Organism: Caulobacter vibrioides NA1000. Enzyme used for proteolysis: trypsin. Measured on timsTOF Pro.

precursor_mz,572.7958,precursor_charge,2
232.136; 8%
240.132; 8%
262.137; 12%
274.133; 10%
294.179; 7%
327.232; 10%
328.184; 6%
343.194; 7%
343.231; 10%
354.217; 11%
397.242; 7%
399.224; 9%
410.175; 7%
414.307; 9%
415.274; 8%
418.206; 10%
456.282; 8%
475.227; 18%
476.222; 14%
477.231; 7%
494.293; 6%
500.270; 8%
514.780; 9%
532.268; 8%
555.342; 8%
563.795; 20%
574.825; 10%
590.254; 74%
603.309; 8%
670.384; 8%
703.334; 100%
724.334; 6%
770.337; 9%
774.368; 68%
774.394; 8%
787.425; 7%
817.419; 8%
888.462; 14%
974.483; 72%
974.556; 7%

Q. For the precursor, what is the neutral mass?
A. Evaluating 2 × (m/z − 1.00728) gives 1143.577 Da.

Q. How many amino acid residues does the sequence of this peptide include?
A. Residue count: 12.

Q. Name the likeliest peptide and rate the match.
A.
- AVSLALDGDAGR (99%)

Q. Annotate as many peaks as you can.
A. 232.136 y2, 240.132 b3-H2O, 418.206 y4, 475.227 y5, 555.342 b6, 563.795 prec-H2O++, 590.254 y6, 670.384 b7, 703.334 y7, 774.368 y8, 974.483 y10

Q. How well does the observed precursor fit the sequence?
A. Compared with the calculated m/z (572.8015), the error amounts to -9.9 ppm.

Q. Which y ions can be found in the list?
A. y2, y4, y5, y6, y7, y8 and y10.